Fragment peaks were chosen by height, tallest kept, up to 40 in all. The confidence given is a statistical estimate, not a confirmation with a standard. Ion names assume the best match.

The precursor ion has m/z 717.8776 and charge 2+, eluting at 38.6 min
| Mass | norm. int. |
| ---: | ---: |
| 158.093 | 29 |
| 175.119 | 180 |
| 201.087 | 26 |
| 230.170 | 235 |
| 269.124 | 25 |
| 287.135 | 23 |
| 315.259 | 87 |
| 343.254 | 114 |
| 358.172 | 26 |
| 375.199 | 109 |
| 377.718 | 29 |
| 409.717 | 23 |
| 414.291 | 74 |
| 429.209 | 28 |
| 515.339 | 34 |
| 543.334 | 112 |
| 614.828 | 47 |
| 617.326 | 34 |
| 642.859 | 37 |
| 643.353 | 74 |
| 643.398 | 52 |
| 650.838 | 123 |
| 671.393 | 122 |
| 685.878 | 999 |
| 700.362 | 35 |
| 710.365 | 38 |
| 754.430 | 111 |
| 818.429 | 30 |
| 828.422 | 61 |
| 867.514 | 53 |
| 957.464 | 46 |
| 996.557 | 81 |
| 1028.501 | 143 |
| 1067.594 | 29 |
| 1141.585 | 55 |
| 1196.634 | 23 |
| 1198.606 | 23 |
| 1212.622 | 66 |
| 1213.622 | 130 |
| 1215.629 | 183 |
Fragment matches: 175.12 is y1, 375.20 is y3, 617.33 is y5, 343.25 is b1, 414.29 is b2, 543.33 is b3, 671.39 is b4, 818.43 is b5, 158.09 is y1-NH3, 287.14 is y2-NH3, 358.17 is y3-NH3, 700.36 is y6-CH4SO, 828.42 is y7-CH4SO, 957.46 is y8-CH4SO, 1028.50 is y9-CH4SO, 754.43 is b5-CH4SO, 867.51 is b6-CH4SO, 996.56 is b7-CH4SO, 1067.59 is b8-CH4SO, 1196.63 is b9-CH4SO, 315.26 is a1, 515.34 is a3, 643.40 is a4, 685.88 is prec-CH4SO++, 230.17 is tag ion
Candidate: [TMT6plex]-LAEQM[Oxidation]LEAER (99%)
Modified residues: a TMT 6/10/11-plex tag on the N-terminus and oxidation on M5 | Formula: C57[13C]4H104N15[15N]O21S | Calculated mass: 1433.7387 Da | Backbone bonds with an ion: 7 of 9 | Organism: Drosophila melanogaster | Observed mass: 1433.741 Da

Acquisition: The sample originates from Drosophila melanogaster. Experimental condition: run type: fraction series; strain: w1118; material: thorax (skeletal muscle), male; mixed conditions: age 1 week and 8 weeks; fraction: 10. Protease: trypsin. Setup: Orbitrap Fusion, HCD.